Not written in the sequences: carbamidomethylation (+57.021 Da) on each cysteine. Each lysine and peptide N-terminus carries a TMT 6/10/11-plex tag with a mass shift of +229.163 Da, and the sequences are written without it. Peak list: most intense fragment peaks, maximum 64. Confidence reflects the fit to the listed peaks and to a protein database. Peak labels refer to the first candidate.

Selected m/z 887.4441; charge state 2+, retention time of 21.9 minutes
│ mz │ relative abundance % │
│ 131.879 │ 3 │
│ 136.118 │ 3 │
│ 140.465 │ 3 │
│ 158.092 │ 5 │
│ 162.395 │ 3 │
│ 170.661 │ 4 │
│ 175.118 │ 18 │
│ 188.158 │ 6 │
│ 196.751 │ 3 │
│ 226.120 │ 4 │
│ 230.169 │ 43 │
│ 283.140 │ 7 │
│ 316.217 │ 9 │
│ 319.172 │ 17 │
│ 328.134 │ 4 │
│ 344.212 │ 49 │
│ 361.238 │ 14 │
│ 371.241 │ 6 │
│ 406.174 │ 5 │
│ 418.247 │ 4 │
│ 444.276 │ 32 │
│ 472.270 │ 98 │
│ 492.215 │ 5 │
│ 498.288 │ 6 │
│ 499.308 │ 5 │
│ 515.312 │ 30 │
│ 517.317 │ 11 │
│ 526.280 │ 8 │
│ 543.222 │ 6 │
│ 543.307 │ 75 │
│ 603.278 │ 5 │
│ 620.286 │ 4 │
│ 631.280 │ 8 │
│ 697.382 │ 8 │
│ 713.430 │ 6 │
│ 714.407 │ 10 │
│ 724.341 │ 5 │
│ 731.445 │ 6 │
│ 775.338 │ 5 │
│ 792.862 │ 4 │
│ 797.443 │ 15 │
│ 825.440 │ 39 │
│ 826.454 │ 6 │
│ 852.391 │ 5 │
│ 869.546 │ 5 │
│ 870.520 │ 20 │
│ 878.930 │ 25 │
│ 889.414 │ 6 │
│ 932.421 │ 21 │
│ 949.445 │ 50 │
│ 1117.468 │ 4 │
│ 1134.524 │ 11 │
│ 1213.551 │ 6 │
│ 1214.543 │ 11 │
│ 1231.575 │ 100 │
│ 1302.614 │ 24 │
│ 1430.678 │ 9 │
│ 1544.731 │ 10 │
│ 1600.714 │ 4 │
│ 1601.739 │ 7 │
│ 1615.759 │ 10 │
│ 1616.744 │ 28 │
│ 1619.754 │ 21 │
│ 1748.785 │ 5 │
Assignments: y1 +R (175.118) | y3 +GS (319.172) | y6 +SQW[Trp->Kynurenin] (724.341) | y8 +GA (852.391) | y9 +P (949.445) | y11 +GQ (1134.524) | y12 +P (1231.575) | y13 +A (1302.614) | y14 +Q (1430.678) | b1 +N (344.212) | b2 +Q (472.270) | b3 +A (543.307) | b5 +PG (697.382) | b6 +Q (825.440) | y1-NH3 (158.092) | y4-NH3 (492.215) | y9-NH3 (932.421) | y12-NH3 (1214.543) | b3-NH3 (526.280) | a1 (316.217) | a2 (444.276) | a3 (515.312) | a6 (797.443) | parent-NH3++ (878.930) | internal QP (226.120) | internal PGQ (283.140) | internal PGASQW[Trp->Kynurenin] (631.280) | intact tag (230.169)
ID: NQAPGQPGASQW[Trp->Kynurenin]GSR
Estimated probability: 0.90
Monoisotopic mass: 1772.8757 Da | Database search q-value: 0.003 | Protein: DAZ-associated protein 1 (Dazap1, Q9JII5) | Position in protein: 195-209

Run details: The study covers Homo sapiens and Mus musculus. Conditions of this sample: method: TMT isobaric labelling, high pH reversed-phase fractionation, nanoLC-MS/MS DDA; fraction: fraction 7. Peptides were generated by digestion with trypsin. The data were collected using HCD fragmentation.